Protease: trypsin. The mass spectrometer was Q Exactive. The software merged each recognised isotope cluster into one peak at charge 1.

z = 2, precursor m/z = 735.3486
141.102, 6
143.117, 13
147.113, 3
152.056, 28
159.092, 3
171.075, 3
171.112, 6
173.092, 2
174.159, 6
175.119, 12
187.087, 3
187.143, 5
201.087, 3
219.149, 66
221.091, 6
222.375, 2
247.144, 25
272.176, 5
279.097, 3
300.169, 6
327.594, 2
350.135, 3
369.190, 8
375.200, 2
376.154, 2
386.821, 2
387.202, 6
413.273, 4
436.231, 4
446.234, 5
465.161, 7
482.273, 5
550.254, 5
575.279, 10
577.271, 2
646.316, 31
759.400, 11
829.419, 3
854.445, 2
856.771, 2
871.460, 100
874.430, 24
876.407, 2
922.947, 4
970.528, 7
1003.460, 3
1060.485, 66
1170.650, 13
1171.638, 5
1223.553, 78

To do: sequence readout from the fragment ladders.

The precursor ion (m/z 735.3486, charge 2+) has a neutral mass of 1468.683 Da.

y series read C-terminus first; origin at water plus a proton (19.018):
y1 175.119: +156.101 = R
y3 375.200: +200.081 = perhaps A + E (order unknown)
y4 446.234: +71.034 = A
y5 575.279: +129.045 = E
y6 646.316: +71.037 = A
y7 759.400: +113.084 = L/I
y8 874.430: +115.030 = D
y9 1003.460: +129.030 = E
y10 1060.485: +57.025 = G
y11 1223.553: +163.068 = Y
Difference between MH+ and the last y ion: 246.14 = perhaps F + V (order unknown)

Combined: <246.14>YGEDLAEA<200.081>R. These steps give only the mass of each gap. Mass does not tell L from I, so L stands for either.

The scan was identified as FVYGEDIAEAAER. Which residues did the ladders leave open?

246.14: FV, 246.137 by calculation
200.081: AE, 200.080 by calculation
The whole peptide comes to 1468.683 Da, against 1468.683 measured.

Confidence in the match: confident, 99%
Assigned peaks: 1223.553 = y11 | 1060.485 = y10 | 219.149 = a2 | 646.316 = y6 | 247.144 = b2 | 874.430 = y8 | 175.119 = y1 | 759.400 = y7 | 575.279 = y5 | 465.161 = YGED internal | 221.091 = YG internal | 446.234 = y4 | 350.135 = YGE internal | 1003.460 = y9 | 201.087 = AE internal | 173.092 = AE-CO internal | 375.200 = y3